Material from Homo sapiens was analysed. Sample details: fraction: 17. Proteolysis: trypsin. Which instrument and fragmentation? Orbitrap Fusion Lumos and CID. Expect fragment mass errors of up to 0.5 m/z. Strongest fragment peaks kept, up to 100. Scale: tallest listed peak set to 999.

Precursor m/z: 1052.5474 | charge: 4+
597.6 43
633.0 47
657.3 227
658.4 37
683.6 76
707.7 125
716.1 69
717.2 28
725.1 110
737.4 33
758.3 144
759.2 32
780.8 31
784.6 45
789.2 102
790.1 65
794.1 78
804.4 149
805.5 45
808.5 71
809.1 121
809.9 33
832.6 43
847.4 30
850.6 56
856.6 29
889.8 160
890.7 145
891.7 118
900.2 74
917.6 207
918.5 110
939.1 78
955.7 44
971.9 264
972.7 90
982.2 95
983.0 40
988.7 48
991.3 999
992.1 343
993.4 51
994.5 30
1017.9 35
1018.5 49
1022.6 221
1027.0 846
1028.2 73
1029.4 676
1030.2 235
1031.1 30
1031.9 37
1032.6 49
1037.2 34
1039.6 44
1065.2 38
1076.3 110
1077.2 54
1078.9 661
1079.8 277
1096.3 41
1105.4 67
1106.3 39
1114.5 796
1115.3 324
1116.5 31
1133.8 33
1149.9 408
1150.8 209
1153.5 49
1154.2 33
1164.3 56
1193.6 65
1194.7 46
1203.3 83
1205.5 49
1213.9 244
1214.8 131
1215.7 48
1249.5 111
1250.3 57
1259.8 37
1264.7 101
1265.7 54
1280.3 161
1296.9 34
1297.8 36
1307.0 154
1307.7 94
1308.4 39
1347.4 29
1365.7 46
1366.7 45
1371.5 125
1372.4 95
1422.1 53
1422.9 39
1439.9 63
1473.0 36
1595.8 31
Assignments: {"707.7": "y11^2", "758.3": "y12^2", "971.9": "y15^2", "1078.9": "y17^2", "1114.5": "y18^2", "1149.9": "y19^2", "1213.9": "y20^2", "1249.5": "y21^2", "1307.0": "y22^2", "1371.5": "y23^2", "657.3": "b4", "804.4": "b5", "917.6": "b6", "1193.6": "b8", "1264.7": "b9", "1365.7": "b10", "1595.8": "b12", "991.3": "b16^2", "1027.0": "b17^2", "1076.3": "b18^2", "658.4": "b4 M+1", "805.5": "b5 M+1", "918.5": "b6 M+1", "1194.7": "b8 M+1", "1265.7": "b9 M+1", "1366.7": "b10 M+1"}
Putative IDs:
1. [+229.1629]-INEAFIEM[+15.9949]ATTEDAQAAVDYYTTTPALVFGK[+229.1629]PVR | 99%
PTMs: a TMT 6/10/11-plex tag on the N-terminus, oxidation on M8 and a TMT 6/10/11-plex tag on K31; Chemical formula: C184[13C]8H298N42[15N]2O59S; Error: +0.1 ppm; Share of listed intensity explained: 49%; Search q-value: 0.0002; From protein: Matrin-3 (MATR3, P43243); Taxon: Homo sapiens; Stretches of unproven order: I1-A4, E7-M8, Y20-T22, T24-R34